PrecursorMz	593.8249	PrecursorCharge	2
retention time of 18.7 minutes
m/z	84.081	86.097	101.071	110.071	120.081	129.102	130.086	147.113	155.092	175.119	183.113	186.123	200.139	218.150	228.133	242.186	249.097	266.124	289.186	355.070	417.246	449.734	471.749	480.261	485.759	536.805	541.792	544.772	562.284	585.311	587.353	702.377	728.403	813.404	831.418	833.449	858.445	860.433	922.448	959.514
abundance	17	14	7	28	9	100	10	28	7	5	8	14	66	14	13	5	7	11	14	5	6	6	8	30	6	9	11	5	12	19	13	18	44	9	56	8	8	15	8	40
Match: NLKEDGIQAAK, probability 99%
Calculated monoisotopic mass: 1185.6354 Da
Precursor mass error: -0.1 ppm
Cleavages seen: 9 of 10
Order not shown by the fragments: G6-I7
Fragment annotation: imm K-NH3 = 84.081, imm L/I = 86.097, imm Q = 101.071, y1-H2O = 129.102, y1-NH3 = 130.086, y1 = 147.113, a2 = 200.139, y2 = 218.150, b2 = 228.133, int LK = 242.186, y3 = 289.186, y4 = 417.246, b8²⁺ = 449.734, y9-NH3²⁺ = 471.749, y9²⁺ = 480.261, y10²⁺ = 536.805, p-NH3²⁺ = 585.311, y6 = 587.353, y7 = 702.377, y8-H2O = 813.404, y8 = 831.418, y9 = 959.514

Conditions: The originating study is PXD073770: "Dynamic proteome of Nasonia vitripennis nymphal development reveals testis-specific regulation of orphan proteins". The biological source of the sample is Nasonia vitripennis. For digestion, trypsin was used. MS/MS acquired on Q Exactive HF.